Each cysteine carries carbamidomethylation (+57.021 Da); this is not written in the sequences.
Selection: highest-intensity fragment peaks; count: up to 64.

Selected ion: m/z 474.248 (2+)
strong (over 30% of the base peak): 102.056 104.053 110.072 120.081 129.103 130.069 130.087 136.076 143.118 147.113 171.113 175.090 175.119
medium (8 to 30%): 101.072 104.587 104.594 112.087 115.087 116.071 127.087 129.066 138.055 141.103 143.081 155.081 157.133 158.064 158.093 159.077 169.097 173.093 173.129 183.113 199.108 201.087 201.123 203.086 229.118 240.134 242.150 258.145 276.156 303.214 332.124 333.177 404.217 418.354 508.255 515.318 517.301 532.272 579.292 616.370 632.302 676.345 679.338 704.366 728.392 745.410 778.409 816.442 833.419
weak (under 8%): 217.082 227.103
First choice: MAEVLGAEK
ID confidence: secure
Lower-ranked matches: none found
PTMs: none
Chemical formula: C40H70N10O14S
Calculated monoisotopic mass: 946.4794 Da
Matched intensity: 39%
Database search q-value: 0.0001
Protein match: Acetylglutamate kinase (argB, Q7WEW1)
Observed mass: 946.481 Da
Stretches of unproven order: G6-A7
Peak annotations:
| m/z | ion |
|---|---|
| 102.056 | imm(E) |
| 104.053 | imm(M) |
| 129.103 | y1-H2O |
| 130.087 | y1-NH3 |
| 147.113 | y1 |
| 175.090 | a2 |
| 203.086 | b2 |
| 242.150 | LGA internal |
| 258.145 | y2-H2O |
| 276.156 | y2 |
| 332.124 | b3 |
| 404.217 | y4 |
| 517.301 | y5 |
| 616.370 | y6 |
| 728.392 | y7-NH3 |
| 745.410 | y7 |
| 816.442 | y8 |

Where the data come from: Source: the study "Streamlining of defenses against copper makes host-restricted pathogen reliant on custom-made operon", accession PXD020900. Source organism: Bordetella bronchiseptica. Sample details: material: cells; medium: Stainer-Scholte medium. Peptides were generated by digestion with trypsin. Acquisition was done on Q Exactive.